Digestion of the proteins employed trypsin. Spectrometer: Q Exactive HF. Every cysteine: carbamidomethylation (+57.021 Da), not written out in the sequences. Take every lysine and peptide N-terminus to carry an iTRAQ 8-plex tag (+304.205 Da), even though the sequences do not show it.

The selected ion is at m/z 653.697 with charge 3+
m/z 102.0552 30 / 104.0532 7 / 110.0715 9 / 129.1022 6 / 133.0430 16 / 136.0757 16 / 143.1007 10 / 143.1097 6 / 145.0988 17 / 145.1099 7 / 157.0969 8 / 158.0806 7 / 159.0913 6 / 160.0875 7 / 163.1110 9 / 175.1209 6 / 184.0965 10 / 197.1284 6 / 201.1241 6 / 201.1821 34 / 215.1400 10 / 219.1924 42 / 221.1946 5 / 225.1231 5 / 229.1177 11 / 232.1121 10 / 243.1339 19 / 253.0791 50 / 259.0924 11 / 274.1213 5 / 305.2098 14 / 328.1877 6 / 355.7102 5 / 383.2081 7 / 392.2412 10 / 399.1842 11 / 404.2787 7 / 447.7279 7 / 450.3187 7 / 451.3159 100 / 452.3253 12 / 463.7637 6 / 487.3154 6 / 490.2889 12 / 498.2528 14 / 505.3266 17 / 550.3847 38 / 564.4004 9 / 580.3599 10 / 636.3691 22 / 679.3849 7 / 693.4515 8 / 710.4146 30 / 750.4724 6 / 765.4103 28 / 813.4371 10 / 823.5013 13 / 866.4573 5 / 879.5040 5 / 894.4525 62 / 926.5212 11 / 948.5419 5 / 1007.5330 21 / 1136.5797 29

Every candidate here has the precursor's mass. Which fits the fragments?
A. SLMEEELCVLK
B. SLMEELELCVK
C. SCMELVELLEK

B, namely SLMEELELCVK. The matched b and y ions number 9 for A, 12 for B and 4 for C.

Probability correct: 0.99
Peak assignments:
y1 451.3159
b5 894.4525
y2 550.3847
y3 710.4146
imm E 102.0552
b7 1136.5797
b4 765.4103
b3 636.3691
b6 1007.5330
internal EL 243.1339
b2 505.3266
imm C(cam) 133.0430
intact tag 305.2098
y4 823.5013
internal EE 259.0924
b1 392.2412
internal EL-CO 215.1400
imm M 104.0532
b2-H2O 487.3154
internal EL-H2O 225.1231
internal LC 274.1213
y3^2 355.7102
a5 866.4573